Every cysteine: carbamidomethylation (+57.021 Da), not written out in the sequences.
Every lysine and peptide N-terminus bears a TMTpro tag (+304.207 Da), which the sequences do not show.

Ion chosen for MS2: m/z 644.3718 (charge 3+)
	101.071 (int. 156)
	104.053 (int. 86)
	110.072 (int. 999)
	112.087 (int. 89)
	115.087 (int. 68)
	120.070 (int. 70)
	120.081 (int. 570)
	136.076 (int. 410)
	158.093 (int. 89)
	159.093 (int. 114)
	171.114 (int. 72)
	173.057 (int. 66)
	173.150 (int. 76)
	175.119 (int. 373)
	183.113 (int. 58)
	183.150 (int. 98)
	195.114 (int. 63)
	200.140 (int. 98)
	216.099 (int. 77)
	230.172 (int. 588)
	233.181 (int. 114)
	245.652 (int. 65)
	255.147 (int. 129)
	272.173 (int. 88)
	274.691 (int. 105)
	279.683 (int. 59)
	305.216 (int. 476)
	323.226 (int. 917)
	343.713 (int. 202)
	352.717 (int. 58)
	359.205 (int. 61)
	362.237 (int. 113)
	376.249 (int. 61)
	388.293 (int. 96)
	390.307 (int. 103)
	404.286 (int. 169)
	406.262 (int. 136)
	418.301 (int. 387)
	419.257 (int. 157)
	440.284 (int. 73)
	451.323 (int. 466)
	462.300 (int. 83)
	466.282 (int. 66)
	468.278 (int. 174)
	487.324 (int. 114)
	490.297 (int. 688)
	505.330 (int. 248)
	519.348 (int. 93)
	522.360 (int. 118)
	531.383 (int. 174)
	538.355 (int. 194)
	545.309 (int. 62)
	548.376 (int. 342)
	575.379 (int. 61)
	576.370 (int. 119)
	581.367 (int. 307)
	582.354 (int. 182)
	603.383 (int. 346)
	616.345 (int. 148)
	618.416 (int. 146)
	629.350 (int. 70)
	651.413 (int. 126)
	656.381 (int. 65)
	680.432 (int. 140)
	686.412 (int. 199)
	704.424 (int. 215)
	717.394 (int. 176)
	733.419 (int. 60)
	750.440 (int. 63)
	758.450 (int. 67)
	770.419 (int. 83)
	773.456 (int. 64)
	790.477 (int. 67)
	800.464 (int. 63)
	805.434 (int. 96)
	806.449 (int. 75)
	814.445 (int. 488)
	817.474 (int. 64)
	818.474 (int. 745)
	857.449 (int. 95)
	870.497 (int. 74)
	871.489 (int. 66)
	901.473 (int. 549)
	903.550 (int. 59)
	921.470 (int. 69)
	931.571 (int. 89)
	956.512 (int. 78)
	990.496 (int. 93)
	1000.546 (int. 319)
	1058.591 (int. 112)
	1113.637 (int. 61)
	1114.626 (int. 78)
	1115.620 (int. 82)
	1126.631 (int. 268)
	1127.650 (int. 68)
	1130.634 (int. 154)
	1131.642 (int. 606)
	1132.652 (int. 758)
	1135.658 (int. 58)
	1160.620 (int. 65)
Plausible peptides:
  GQLTNIVSPTAATTPR [near certain]
PTMs: only the fixed ones | Elemental formula: C77[13C]7H144N22[15N]2O27 | Calculated mass: 1930.0808 Da | Intensity explained: 31% | Bonds covered: 13 of 15 | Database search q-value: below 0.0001 | Source protein: Neuron navigator 1 (Nav1, Q8CH77) | Location: 991-1006 | Protein's organism: Mus musculus
Peak annotations: 101.07: imm(Q) | 112.09: imm(R-NH3) | 158.09: y1-NH3 | 175.12: y1 | 255.15: y2-NH3 | 272.17: y2 | 305.22: cleaved tag | 362.24: b1 | 462.30: a2 | 490.30: b2 | 545.31: y5 | 575.38: a3 | 603.38: b3 | 616.35: y6 | 686.41: b4-H2O | 704.42: b4 | 717.39: y7 | 790.48: a5 | 800.46: b5-H2O | 814.45: y8 | 818.47: b5 | 901.47: y9 | 931.57: b6 | 1000.55: y10 | 1113.64: y11

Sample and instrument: The biological source of the sample is Mus musculus. Conditions of this sample: material: medial prefrontal cortex. Digest: trypsin. Note that the instrument was Orbitrap Fusion Lumos.